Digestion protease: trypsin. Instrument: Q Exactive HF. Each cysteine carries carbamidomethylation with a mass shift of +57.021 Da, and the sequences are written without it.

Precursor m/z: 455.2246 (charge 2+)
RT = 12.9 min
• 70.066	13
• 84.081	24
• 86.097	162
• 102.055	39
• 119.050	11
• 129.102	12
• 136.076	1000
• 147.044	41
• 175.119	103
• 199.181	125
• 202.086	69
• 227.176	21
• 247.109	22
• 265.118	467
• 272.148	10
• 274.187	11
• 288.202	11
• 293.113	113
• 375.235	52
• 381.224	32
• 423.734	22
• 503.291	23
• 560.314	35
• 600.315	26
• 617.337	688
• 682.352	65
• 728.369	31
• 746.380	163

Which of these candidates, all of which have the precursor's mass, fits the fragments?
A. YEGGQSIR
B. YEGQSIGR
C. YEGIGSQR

Best fit: A

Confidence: very high, 99%
Explained peaks: Imm-L/I 86.097; Imm-E 102.055; Imm-Y 136.076; y1 175.119; a2 265.118; y5-NH3++ 272.148; y2 288.202; b2 293.113; y3 375.235; y4 503.291; y5 560.314; y6-NH3 600.315; y6 617.337; y7-H2O 728.369; y7 746.380